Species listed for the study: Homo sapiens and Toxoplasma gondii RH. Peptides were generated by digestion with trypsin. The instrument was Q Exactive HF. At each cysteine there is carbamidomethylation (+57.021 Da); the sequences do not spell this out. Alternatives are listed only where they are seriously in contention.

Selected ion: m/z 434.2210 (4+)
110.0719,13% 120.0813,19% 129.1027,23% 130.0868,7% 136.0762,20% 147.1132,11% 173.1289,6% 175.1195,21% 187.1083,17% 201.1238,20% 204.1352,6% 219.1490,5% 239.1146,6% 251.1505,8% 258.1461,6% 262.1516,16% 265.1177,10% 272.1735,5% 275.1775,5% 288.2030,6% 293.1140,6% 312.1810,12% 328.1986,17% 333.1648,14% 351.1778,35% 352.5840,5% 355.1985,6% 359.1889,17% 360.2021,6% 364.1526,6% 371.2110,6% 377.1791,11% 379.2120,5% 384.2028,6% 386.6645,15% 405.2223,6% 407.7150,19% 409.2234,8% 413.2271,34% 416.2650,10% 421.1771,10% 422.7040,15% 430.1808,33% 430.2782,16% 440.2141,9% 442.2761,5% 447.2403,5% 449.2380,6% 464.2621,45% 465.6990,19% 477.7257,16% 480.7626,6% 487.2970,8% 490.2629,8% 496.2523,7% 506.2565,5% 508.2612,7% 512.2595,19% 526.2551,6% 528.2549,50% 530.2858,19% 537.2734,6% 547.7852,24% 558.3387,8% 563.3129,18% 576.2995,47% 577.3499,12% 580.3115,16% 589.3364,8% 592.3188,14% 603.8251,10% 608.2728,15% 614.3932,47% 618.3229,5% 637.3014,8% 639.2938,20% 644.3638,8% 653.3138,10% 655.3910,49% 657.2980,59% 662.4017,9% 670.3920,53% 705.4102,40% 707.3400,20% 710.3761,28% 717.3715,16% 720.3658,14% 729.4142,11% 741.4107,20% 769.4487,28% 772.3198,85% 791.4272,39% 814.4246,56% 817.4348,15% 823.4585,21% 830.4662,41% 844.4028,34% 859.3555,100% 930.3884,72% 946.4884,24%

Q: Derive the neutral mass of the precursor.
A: The value is 1732.855 Da, the product of (m/z − 1.00728) and 4.

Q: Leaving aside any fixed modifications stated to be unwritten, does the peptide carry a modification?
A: Nope.

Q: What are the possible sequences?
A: NVHLIAGVASDEDTHR
ID confidence: almost certain, 99%

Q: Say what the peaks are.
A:
110.07	imm H
175.12	y1+
258.15	int(VAS)
312.18	y2+
333.16	b3-H2O+
351.18	b3+
386.66	y6++
413.23	y3+
421.18	y7-H2O++
430.18	y7++
447.24	b4-NH3+
464.26	b4+
465.70	y8++
528.25	y4+
530.29	b11-H2O++
577.35	b5+
639.29	y5-H2O+
657.30	y5+
705.41	b7+
772.32	y6+
859.36	y7+
930.39	y8+

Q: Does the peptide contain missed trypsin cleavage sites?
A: No, none.

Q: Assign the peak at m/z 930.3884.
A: The peak at m/z 930.3884 comes from y8+, that is, the last 8 residues (ASDEDTHR), charge 1+.